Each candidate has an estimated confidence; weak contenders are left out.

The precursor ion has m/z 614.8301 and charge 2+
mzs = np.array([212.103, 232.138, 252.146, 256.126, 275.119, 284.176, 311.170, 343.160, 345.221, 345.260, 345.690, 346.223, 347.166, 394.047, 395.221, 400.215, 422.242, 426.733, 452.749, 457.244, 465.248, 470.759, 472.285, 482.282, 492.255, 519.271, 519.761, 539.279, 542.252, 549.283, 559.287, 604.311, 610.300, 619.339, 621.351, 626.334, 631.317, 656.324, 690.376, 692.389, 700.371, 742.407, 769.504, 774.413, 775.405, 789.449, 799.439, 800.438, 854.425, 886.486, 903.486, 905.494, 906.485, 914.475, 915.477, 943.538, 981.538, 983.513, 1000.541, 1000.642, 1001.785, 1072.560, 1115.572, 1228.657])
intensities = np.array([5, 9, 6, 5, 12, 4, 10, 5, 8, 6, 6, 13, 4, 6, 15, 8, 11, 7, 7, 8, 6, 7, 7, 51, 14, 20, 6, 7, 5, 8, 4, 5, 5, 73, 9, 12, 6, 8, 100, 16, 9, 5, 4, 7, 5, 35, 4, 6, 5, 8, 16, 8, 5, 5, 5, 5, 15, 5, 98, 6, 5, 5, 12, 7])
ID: LDPNVAHHLGR - 0.99
Molecular formula: C53H85N19O15
Calculated monoisotopic mass: 1227.6473 Da
Precursor mass error: -1.3 ppm
Protein's organism: Mus musculus
Precursor neutral mass: 1227.646 Da
Order not shown by the fragments: G10-R11
Ion assignments:
232.138	y2
345.221	y3
482.282	y4
619.339	y5
690.376	y6
345.690	y6 2+
789.449	y7
395.221	y7 2+
903.486	y8
1000.541	y9
1115.572	y10
539.279	b5
465.248	y4-NH3
983.513	y9-NH3
492.255	y9-NH3 2+
549.283	y10-H2O 2+
519.271	b10-NH3 2+
212.103	int. PN
311.170	int. PNV
656.324	int. PNVAHH

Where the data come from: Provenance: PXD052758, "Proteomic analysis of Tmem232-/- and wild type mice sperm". Organism of origin: Mus musculus. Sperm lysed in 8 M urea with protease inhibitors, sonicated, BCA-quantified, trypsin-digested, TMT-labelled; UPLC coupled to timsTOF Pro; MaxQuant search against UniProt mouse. The sample: material: sperm from caudal epididymis; time: 8 weeks old; multiplexed genotypes: Tmem232 knockout and wild type. Protease for the digest: trypsin. MS instrument: timsTOF Pro. Peaks come from MaxQuant's processed lists, in which most multiply charged fragments are given as 1+.